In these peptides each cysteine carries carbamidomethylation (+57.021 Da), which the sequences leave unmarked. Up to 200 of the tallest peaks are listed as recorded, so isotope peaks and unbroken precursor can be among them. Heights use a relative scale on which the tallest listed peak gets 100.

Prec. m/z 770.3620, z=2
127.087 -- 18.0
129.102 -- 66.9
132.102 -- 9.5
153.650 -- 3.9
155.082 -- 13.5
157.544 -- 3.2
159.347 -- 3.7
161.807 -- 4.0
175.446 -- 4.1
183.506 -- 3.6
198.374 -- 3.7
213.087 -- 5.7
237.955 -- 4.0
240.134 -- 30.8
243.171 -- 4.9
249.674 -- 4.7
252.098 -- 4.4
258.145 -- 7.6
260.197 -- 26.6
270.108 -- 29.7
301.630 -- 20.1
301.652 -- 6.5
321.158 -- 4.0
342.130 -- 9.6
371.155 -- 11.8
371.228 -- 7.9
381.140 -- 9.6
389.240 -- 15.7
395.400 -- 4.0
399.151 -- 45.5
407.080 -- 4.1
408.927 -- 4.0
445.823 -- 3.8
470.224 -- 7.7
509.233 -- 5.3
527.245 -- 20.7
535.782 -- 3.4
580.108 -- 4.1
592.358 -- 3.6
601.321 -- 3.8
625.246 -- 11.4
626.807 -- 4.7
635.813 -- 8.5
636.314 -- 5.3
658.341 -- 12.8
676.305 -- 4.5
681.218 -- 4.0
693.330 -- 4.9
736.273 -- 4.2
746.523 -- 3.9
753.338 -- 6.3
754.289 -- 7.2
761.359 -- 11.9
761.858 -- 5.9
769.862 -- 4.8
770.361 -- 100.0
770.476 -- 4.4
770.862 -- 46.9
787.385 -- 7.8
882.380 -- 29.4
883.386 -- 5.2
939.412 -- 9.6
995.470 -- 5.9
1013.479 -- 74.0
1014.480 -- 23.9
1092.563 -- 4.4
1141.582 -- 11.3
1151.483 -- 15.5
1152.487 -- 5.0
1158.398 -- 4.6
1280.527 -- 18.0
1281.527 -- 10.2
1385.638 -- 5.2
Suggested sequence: GPDEKPEEGPDEKL - 99%
Monoisotopic mass: 1538.7100 Da | Share of listed intensity explained: 78% | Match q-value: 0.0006 | Source protein: MGC86518 protein (serpinf2.S, Q66IN0) | Observed mass: 1538.709 Da | Peptide ends: one end was not made by the enzyme | Order not fixed by the main ion series: G1-P2, P6-E7, P10-D11
Labelled peaks: 770.36 (p^2+), 1013.48 (y9), 770.86 (p^2+ M+1), 399.15 (b4), 240.13 (internal EK-H2O), 270.11 (b3), 882.38 (b8), 260.20 (y2), 1014.48 (y9 M+1), 527.25 (b5), 1280.53 (b12), 127.09 (a2), 389.24 (y3), 1151.48 (b11), 155.08 (b2), 658.34 (y6), 761.36 (p-H2O^2+), 371.16 (a4), 625.25 (internal PEEGPD), 1141.58 (y10), 1281.53 (b12 M+1), 939.41 (b9), 381.14 (b4-H2O), 342.13 (internal PDE), 132.10 (y1), 635.81 (y11^2+), 371.23 (y3-H2O), 787.39 (y7), 470.22 (internal PDEK), 258.15 (internal EK), 753.34 (b7), 995.47 (y9-H2O), 761.86 (p-H2O^2+ M+1), 213.09 (internal PD), 509.23 (b5-H2O), 636.31 (y11^2+ M+1), 883.39 (b8 M+1), 1385.64 (y12), 1152.49 (b11 M+1), 243.17 (y2-NH3), 693.33 (y12^2+), 626.81 (y11-H2O^2+), 252.10 (b3-H2O), 601.32 (y5)

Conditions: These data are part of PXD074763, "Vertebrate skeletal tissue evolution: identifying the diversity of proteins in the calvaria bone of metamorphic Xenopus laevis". Sample from Xenopus laevis. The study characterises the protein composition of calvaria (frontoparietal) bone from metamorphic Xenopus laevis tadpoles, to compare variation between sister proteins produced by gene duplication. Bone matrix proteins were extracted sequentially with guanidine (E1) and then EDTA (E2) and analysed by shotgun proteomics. Recorded for this sample: material: calvaria bone (frontoparietal); time: stage NF60 (metamorphic tadpole). The protease here was trypsin. Instrument: Q Exactive HF-X; fragmentation: HCD.